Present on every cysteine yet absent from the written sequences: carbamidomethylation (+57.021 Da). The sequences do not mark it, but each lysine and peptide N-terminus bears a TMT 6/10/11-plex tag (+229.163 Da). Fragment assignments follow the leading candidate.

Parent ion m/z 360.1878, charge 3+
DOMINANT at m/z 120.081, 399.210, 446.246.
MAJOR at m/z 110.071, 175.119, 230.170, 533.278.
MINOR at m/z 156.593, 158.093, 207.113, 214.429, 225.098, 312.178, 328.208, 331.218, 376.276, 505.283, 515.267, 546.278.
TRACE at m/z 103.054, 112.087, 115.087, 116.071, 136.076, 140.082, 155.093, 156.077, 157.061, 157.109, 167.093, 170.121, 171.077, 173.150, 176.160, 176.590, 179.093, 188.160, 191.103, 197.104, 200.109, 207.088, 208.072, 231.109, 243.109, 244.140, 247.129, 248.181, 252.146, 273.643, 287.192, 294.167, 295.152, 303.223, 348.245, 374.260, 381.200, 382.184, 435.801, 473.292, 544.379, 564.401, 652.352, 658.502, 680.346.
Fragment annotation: 175.119: y1 +R | 312.178: y2 +H | 156.593: y2 2+ | 399.210: y3 +S | 200.109: y3 2+ | 546.278: y4 +F | 273.643: y4 2+ | 331.218: b1 +T | 446.246: b2 +D | 533.278: b3 +S | 680.346: b4 +F | 157.109: y1-H2O | 158.093: y1-NH3 | 294.167: y2-H2O | 295.152: y2-NH3 | 381.200: y3-H2O | 382.184: y3-NH3 | 191.103: y3-H2O 2+ | 515.267: b3-H2O | 303.223: a1 | 505.283: a3 | 652.352: a4 | 197.104: SH-CO internal | 207.088: SH-H2O internal | 225.098: SH internal | 110.071: imm H | 112.087: imm R-NH3 | 120.081: imm F | 230.170: intact tag
ID: TDSFSHR
Assignment confidence: almost certain
Also possible: n/a
Modifications: only the fixed ones; Elemental formula: C43[13C]4H72N13[15N]O15; Calculated mass: 1077.5406 Da; Mass error: +0.9 ppm; Cleavages seen: 6 of 6; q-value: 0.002; From protein: Mucin-15 (MUC15, Q8N387); Position in protein: 266-272; Neutral mass: 1077.542 Da

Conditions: The sample was taken from Homo sapiens. Cleaved with trypsin. Spectra were acquired on Q Exactive HF-X. Peaks come from MaxQuant's processed lists, in which most multiply charged fragments are given as 1+.